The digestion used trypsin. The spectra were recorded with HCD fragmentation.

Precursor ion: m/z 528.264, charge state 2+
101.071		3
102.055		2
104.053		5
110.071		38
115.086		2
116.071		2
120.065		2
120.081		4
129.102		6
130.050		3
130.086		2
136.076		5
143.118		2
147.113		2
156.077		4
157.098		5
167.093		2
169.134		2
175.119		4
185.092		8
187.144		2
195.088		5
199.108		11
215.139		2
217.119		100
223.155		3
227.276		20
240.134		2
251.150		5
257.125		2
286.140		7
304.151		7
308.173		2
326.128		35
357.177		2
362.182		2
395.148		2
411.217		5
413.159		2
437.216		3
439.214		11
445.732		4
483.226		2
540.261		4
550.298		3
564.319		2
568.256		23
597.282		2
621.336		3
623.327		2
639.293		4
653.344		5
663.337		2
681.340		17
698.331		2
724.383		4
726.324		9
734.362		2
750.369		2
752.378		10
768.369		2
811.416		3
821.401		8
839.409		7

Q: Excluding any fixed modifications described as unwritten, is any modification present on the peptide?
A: No, there is none to report.

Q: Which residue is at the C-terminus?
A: The residue is threonine (T).

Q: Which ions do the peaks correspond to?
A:
y1-H2O 102.055
imm M 104.053
imm H 110.071
y1 120.065
int SP-CO 157.098
int GH-CO 167.093
int SP 185.092
int GH 195.088
y2-H2O 199.108
y2 217.119
int HI-CO 223.155
int HI 251.150
y3-H2O 286.140
y3 304.151
int GHI 308.173
b3 326.128
y4-H2O 357.177
a4 411.217
int GHIE 437.216
b4 439.214
a5 540.261
b5 568.256
a6 653.344
b6 681.340
a7 724.383
b7-H2O 734.362
b7 752.378
a8 811.416
b8-H2O 821.401
b8 839.409

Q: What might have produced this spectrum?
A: MGHIELASPT (very strong, 99%)

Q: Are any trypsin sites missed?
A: Zero missed sites.

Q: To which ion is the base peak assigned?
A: Ion: y2. m/z: 217.119. Corresponds to the last 2 residues (PT), charge 1+.

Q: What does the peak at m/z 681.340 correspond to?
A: m/z 681.340: b6, the first 6 residues (MGHIEL), charge 1+.

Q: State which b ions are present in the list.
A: b3, b4, b5, b6, b7 and b8.